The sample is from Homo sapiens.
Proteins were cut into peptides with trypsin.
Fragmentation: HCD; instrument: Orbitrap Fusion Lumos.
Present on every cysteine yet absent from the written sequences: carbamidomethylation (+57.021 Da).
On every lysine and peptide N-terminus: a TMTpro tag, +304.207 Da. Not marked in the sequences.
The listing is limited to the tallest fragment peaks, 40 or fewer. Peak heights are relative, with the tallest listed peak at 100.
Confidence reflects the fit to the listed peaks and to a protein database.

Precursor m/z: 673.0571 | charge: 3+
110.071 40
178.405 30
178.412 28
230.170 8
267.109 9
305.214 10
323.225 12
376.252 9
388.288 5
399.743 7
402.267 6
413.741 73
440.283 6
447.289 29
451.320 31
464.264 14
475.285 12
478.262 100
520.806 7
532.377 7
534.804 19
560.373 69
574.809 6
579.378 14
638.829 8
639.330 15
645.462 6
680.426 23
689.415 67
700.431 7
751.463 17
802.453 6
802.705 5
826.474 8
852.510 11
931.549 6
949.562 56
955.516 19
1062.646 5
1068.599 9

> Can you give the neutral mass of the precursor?
Using (m/z − 1.00728) × 3, the mass is 2016.149 Da.

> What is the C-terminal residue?
The residue is lysine (K).

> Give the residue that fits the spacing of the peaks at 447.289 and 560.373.
A gap of 113.084 fits leucine or isoleucine (L/I), residue mass 113.084.

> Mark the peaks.
110.071  imm(H)
267.109  int EH
305.214  tag ion
376.252  b1+
413.741  b5++
447.289  b2+
451.320  y1+
475.285  y6++
478.262  b6++
532.377  a3+
534.804  b7++
560.373  b3+
579.378  y2+
680.426  y3+
689.415  b4+
751.463  y4+
826.474  b5+
852.510  y5+
931.549  y6-H2O+
949.562  y6+
955.516  b6+
1062.646  y7+
1068.599  b7+

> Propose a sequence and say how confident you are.
AAIEHELPTATQK
Confidence in the match: almost certain
Not ruled out: none in contention

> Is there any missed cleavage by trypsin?
Count: 0.

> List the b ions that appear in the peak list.
b1, b2, b3, b4, b5, b6 and b7.

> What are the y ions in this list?
y1, y2, y3, y4, y5, y6 and y7.